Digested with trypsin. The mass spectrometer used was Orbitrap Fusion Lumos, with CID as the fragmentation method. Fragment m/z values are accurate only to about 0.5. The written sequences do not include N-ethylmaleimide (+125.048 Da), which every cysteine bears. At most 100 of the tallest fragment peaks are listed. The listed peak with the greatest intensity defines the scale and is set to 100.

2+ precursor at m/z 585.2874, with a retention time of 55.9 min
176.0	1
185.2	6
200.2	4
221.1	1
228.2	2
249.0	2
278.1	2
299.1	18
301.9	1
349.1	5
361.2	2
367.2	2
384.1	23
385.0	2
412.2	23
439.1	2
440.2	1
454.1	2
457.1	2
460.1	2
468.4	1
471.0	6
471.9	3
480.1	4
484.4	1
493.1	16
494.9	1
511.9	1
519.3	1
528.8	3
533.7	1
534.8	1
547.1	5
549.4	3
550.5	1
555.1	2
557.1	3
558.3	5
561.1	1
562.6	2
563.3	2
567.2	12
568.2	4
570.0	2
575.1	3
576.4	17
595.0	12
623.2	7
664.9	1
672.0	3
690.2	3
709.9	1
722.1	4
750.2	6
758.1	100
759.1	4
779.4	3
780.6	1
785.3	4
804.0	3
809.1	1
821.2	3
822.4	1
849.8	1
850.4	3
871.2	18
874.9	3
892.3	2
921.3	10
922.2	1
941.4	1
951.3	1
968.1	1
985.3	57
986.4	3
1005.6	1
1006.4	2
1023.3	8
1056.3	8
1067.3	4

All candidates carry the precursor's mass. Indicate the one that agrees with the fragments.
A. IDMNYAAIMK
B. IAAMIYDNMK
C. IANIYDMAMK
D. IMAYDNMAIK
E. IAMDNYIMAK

IANIYDMAMK, candidate C. Matched b and y fragment ions: 10 for A, 8 for B, 18 for C, 4 for D and 8 for E.

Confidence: confident
Marked peaks: b(3) at 299.1, y(3) at 349.1, a(4) at 384.1, b(4) at 412.2, y(4) at 480.1, y(8)++ at 493.1, y(9)++ at 528.8, b(5)-H2O at 557.1, b(5)-NH3 at 558.3, b(5) at 575.1, prec-H2O++ at 576.4, y(5) at 595.0, b(6)-H2O at 672.0, b(6) at 690.2, y(6) at 758.1, y(6) 13C at 759.1, b(7) at 821.2, b(7) 13C at 822.4, y(7) at 871.2, y(8) at 985.3, y(8) 13C at 986.4, b(9) at 1023.3, y(9) at 1056.3